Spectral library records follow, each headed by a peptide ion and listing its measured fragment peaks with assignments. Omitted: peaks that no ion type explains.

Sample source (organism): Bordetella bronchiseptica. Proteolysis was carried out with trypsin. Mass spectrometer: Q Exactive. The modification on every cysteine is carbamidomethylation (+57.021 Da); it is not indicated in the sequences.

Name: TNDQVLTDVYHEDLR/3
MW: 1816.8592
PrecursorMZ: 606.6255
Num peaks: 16
101.0712 21 Q immonium
102.0551 27 E immonium
110.0716 54 H immonium
136.0756 100 Y immonium
158.0921 12 y1-NH3
175.1184 62 y1
198.0874 10 b2-H2O
199.0709 12 b2-NH3
216.0968 24 b2
288.2023 72 y2
331.1239 17 b3
532.2740 12 y4
669.3284 14 y5
832.3904 24 y6
1046.4928 11 y8
1147.5353 17 y9
Conf.: 0.99

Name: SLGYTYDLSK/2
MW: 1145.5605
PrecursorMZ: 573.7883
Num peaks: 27
129.1025 17 y1-H2O
130.0861 4 y1-NH3
136.0759 18 Y immonium
147.1128 7 y1
171.1131 1 internal LG
173.1287 100 a2
193.0972 7 internal GY-CO
201.1236 19 b2
216.1342 5 y2-H2O
221.0925 3 internal GY
229.1193 1 internal DL
234.1451 8 y2
237.1234 4 internal YT-CO
258.1447 6 b3
265.1187 3 internal YT
279.0978 2 internal YD
304.1299 3 internal GYT-H2O
322.1398 4 internal GYT
347.2298 7 y3
380.1450 9 internal TYD
462.2568 6 y4
543.2105 2 internal YTYD
625.3195 4 y5
726.3669 9 y6
889.4358 3 y7
928.4477 2 y8-H2O
946.4500 14 y8
Conf.: 0.99

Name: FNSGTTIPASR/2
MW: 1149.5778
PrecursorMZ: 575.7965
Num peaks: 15
112.0873 12 R-NH3 immonium
120.0812 100 F immonium
158.0925 14 y1-NH3
175.1197 41 y1
234.1236 4 a2
245.0928 7 b2-NH3
262.1177 10 b2
388.1588 4 b4-H2O
413.2128 9 y4-NH3
430.2417 36 y4
543.3270 4 y5
644.3716 11 y6
745.4144 7 y7
802.4402 11 y8
889.4728 19 y9
Conf.: 0.99

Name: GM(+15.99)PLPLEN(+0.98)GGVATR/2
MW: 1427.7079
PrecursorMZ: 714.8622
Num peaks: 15
102.0552 12 E immonium
141.0657 20 b2-CH4SO
158.0924 14 y1-NH3
175.1192 50 y1
205.0638 62 b2
272.1605 11 internal VAT
302.1165 11 b3
351.2026 12 b4-CH4SO
358.1602 18 internal LEN(+0.98)
507.7661 9 y10^2
560.3148 49 y6
675.3395 23 y7
804.3787 17 y8
1014.5212 100 y10
1224.6602 18 y12
Conf.: 0.99